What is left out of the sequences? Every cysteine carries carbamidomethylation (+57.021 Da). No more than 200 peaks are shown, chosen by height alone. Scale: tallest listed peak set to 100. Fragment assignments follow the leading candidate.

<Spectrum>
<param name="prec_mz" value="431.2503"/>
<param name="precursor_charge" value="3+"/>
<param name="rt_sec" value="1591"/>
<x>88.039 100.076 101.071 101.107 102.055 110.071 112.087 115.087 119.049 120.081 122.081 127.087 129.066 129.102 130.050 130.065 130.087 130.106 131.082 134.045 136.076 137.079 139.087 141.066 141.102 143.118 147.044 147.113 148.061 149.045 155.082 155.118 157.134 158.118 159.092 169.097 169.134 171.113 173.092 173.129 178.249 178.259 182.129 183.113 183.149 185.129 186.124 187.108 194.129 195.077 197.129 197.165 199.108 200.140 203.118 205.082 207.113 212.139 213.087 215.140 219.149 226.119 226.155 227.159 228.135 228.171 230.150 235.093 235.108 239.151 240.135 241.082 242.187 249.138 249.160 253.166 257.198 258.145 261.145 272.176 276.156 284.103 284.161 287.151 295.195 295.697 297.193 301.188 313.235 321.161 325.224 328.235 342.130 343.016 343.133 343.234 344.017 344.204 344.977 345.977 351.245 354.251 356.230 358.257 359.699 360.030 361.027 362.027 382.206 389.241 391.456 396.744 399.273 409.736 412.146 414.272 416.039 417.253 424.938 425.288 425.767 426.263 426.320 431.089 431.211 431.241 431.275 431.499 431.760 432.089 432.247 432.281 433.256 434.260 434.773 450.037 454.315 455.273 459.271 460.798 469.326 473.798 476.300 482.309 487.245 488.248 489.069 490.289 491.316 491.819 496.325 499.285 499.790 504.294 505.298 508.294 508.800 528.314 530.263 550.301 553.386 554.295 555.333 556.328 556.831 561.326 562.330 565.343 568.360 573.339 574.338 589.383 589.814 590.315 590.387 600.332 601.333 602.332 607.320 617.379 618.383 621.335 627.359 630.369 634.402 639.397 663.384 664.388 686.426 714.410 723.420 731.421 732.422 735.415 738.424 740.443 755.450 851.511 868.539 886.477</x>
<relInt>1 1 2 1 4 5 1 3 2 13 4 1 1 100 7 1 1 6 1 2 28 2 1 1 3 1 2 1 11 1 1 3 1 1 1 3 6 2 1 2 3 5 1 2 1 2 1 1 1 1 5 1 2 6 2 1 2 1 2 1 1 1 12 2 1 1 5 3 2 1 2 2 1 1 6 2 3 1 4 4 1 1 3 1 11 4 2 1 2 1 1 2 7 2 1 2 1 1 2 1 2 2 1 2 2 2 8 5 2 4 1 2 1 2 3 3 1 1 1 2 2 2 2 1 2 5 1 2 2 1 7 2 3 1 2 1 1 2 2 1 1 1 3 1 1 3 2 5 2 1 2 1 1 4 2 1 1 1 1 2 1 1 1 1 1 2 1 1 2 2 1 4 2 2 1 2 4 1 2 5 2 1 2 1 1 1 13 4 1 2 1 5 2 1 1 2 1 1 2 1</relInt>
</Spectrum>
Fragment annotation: immonium Y = 136.08 | y1 = 148.06 | y1-H2O = 130.05 | a2 = 249.16 | b5 = 617.38 | b6 = 731.42 | y4 = 490.29 | y2 = 261.15 | b4 = 504.29 | immonium E = 102.06 | a5 = 589.38 | y3 = 389.24 | b3 = 433.26 | a4 = 476.30 | y5 = 561.33 | immonium Y M+1 = 137.08 | b5 M+1 = 618.38 | b6 M+1 = 732.42 | b4 M+1 = 505.30 | a5 M+1 = 590.39 | b3 M+1 = 434.26 | immonium K = 101.11 | b8-NH3 = 886.48 | immonium R-NH3 = 112.09 | y5 M+1 = 562.33 | y10-NH3^2 = 556.33 | y9^2 = 508.29
Call: YIRALNATKLE - 99%
Mods: none; Elemental formula: C58H98N16O17; Monoisotopic mass: 1290.7296 Da; Error: -0.4 ppm; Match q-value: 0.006; Protein: DDB1- and CUL4-associated factor 13 (DCAF13, Q9NV06); Protein positions: 41-51; Species: Homo sapiens; Order taken from the database: Y1-I2

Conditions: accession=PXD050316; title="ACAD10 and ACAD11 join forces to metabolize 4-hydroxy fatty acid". The material is from Homo sapiens. The sample: material: cell lysate affinity pull-down; extract: anti-HA pull-down. The digest was prepared with Glu-C. Spectra were recorded on Orbitrap Fusion Lumos using HCD fragmentation.